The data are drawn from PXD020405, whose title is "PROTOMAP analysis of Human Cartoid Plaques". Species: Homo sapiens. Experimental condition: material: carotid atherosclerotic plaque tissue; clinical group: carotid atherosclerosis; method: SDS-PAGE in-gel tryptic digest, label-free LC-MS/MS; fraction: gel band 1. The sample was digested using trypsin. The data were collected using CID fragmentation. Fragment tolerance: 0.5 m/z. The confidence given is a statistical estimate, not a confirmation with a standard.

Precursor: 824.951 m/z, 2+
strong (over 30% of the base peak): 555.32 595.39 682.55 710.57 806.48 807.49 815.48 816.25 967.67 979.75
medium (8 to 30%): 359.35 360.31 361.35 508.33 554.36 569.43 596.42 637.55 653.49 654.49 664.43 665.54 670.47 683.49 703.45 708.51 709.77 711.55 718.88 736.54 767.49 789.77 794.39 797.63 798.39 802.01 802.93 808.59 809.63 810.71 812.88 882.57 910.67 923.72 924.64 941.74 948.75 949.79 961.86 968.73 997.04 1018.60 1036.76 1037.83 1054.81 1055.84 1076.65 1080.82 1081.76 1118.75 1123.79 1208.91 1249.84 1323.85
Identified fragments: [(361.35, "y2 +E[Carbamidomethyl]R"), (508.33, "y3 +F"), (595.39, "y4 +S"), (708.51, "y5 +I"), (809.63, "y6 +T"), (910.67, "y7 +T"), (967.67, "y8 +G"), (1080.82, "y9 +L"), (1208.91, "y10 +Q"), (1323.85, "y11 +D"), (569.43, "b5"), (682.55, "b6 +L"), (941.74, "b9 +GTT"), (1054.81, "b10 +I"), (665.54, "b6-17"), (923.72, "b9-18"), (1036.76, "b10-18"), (1123.79, "b11-18"), (654.49, "a6"), (816.25, "parent-18^2"), (596.42, "y4 isotope"), (683.49, "b6 isotope"), (810.71, "y6 isotope"), (968.73, "y8 isotope"), (1037.83, "b10-18 isotope"), (1055.84, "b10 isotope"), (1081.76, "y9 isotope")]
Proposed peptide: VLLDQLGTTISFE[Carbamidomethyl]R
Reliability: 0.70
Alternative assignments: none close
Neutral mass: 1647.887 Da